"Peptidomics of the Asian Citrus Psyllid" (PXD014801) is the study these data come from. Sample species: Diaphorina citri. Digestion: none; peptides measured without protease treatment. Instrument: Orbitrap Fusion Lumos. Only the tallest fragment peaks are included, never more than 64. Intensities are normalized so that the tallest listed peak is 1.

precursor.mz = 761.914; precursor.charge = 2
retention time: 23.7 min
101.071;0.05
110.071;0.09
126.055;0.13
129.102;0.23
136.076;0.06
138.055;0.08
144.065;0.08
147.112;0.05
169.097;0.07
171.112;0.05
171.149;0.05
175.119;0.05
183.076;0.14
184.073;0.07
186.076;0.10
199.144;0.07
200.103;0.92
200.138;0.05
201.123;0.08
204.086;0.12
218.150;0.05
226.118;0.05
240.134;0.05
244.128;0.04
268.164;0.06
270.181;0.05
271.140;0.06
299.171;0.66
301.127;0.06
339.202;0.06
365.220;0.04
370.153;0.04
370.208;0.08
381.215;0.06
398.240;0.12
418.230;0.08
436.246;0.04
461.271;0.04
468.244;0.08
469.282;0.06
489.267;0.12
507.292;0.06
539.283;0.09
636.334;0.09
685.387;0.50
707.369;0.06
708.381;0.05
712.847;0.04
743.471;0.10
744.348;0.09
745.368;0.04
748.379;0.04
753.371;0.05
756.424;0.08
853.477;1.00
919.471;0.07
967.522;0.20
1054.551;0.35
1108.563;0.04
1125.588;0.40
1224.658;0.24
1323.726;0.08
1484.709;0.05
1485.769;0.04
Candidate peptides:
#1 AQVVASNPAPVAAEAK 0.99
Monoisotopic mass: 1521.8151 Da; Share of listed intensity explained: 75%; Order taken from the database: A1-Q2, P10-V11, A13-E14
Ion assignments: 147.112: y1 | 218.150: y2 | 418.230: y4 | 489.267: y5 | 685.387: y7 | 756.424: y8 | 853.477: y9 | 967.522: y10 | 1054.551: y11 | 1125.588: y12 | 1224.658: y13 | 1323.726: y14 | 200.103: b2 | 299.171: b3 | 398.240: b4 | 129.102: y1-H2O | 200.138: y2-H2O | 201.123: y2-NH3 | 1108.563: y12-NH3 | 183.076: b2-NH3 | 381.215: b4-NH3 | 539.283: b6-NH3 | 169.097: PA internal | 171.112: VA internal | 171.149: VV-CO internal | 199.144: VV internal | 268.164: APV internal | 270.181: VVA internal | 339.202: APVA internal | 365.220: PAPV internal | 468.244: PVAAE internal | 507.292: PAPVAA internal | 101.071: imm(Q)